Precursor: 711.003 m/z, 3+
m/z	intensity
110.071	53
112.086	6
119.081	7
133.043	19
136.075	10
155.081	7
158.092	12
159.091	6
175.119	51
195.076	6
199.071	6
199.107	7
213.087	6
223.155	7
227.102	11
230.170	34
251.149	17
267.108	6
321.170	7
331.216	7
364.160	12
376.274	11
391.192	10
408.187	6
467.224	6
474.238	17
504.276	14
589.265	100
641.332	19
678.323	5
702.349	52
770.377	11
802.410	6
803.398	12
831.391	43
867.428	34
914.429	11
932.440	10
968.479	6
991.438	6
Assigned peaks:
- 175.119: y1 +R
- 391.192: y3 +TD
- 504.276: y4 +L
- 641.332: y5 +H
- 321.170: y5^2+
- 770.377: y6 +E
- 867.428: y7 +P
- 968.479: y8 +T
- 474.238: b2 +(tmt)-ED
- 589.265: b3 +D
- 702.349: b4 +L
- 831.391: b5 +E
- 932.440: b6 +T
- 158.092: y1-NH3
- 914.429: b6-H2O
- 331.216: a1
- 803.398: a5
- 199.107: TP internal
- 223.155: HL-CO internal
- 227.102: PE internal
- 251.149: HL internal
- 267.108: EH internal
- 364.160: PEH internal
- 467.224: HLTD internal
- 110.071: imm H
- 112.086: imm R-NH3
- 133.043: imm C(cam)
- 230.170: whole tag
Peptide call: (tmt)-EDDLETC(cam)ATPEHLTDR
Assignment confidence: fairly confident
Mods: a TMT 6/10/11-plex tag on the N-terminus and carbamidomethylation on C7; Formula: C84[13C]4H140N23[15N]O35S; Cleavages seen: 12 of 15; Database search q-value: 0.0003; Precursor neutral mass: 2129.987 Da; Order not shown by the fragments: E1-D2, C7-A8, T14-D15

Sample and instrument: Sample: Homo sapiens. Sample conditions: strain: KKU-100; material: biliary tract cancer cells; extract: whole proteome. Protease: trypsin. Acquisition instrument: Q Exactive.